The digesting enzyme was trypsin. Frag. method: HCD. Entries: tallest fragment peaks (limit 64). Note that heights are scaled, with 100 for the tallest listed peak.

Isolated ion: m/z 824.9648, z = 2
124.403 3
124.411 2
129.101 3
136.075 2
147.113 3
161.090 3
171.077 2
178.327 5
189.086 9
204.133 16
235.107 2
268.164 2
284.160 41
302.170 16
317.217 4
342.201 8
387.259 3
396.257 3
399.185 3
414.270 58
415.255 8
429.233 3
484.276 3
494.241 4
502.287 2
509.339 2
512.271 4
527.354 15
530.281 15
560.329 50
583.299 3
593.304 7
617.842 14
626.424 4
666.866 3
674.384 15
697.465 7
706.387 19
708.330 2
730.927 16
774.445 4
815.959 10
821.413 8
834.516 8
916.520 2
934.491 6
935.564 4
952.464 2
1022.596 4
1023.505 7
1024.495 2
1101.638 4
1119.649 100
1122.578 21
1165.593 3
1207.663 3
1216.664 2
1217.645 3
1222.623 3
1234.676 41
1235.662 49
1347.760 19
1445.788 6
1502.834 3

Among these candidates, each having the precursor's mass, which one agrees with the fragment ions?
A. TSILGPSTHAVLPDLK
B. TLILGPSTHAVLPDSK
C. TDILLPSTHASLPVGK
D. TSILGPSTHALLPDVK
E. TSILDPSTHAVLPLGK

Answer: E

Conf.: confident
Peak identities:
y1-H2O 129.101
y1 147.113
a2 161.090
b2-H2O 171.077
b2 189.086
y2 204.133
internal-PLG 268.164
b3-H2O 284.160
b3 302.170
y3 317.217
internal-ILD 342.201
a4 387.259
y4-H2O 396.257
y4 414.270
b4 415.255
internal-SILD 429.233
a5 502.287
b5-H2O 512.271
y5 527.354
b5 530.281
y11++ 560.329
internal-PSTHAV 593.304
y12++ 617.842
y6 626.424
b13++ 666.866
y13++ 674.384
y7 697.465
y14++ 730.927
y15++ 774.445
precursor-H2O++ 815.959
y8 834.516
y9 935.564
b9 952.464
y10 1022.596
b10 1023.505
y11-H2O 1101.638
y11 1119.649
b11 1122.578
a12 1207.663
y12-H2O 1216.664
b12-H2O 1217.645
y12 1234.676
b12 1235.662
y13 1347.760
b14 1445.788